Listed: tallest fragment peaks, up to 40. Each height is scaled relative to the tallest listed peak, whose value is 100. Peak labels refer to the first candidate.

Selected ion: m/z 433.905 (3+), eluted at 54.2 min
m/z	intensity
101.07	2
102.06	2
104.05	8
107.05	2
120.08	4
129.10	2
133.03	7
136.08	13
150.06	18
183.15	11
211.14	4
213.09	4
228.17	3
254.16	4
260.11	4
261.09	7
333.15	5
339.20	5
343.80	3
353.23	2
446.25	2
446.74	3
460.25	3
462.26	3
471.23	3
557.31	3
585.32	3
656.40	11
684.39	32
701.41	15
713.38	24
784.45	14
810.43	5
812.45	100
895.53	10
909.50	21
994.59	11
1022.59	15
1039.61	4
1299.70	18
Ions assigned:
  104.05 immonium M
  150.06 y1
  183.15 internal PL-CO
  211.14 internal PL
  254.16 internal PR
  260.11 y2-H2O
  261.09 y2-NH3
  339.20 internal QPL
  353.23 b3
  446.25 b8-H2O++
  446.74 b8-NH3++
  471.23 y4-NH3
  585.32 internal PRPPH
  656.40 a6
  684.39 b6
  713.38 internal PRPPHQ
  784.45 a7
  812.45 b7
  909.50 b8
  994.59 a9
  1022.59 b9
  1299.70 parent
Peptide: VPRPPHQPLQM, firm
Modifications: none
Theoretical neutral mass: 1298.6918 Da
Intensity explained: 78%
Backbone bonds with an ion: 6 of 10
Species: Homo sapiens
Observed mass: 1298.693 Da

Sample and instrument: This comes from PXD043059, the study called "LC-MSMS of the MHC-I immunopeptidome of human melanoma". The sample was sourced from Homo sapiens. Experimental condition: extract: MHC class I immunoprecipitated peptides. A protease was not used on the sample before the peptides were measured. Acquired on orbitrap.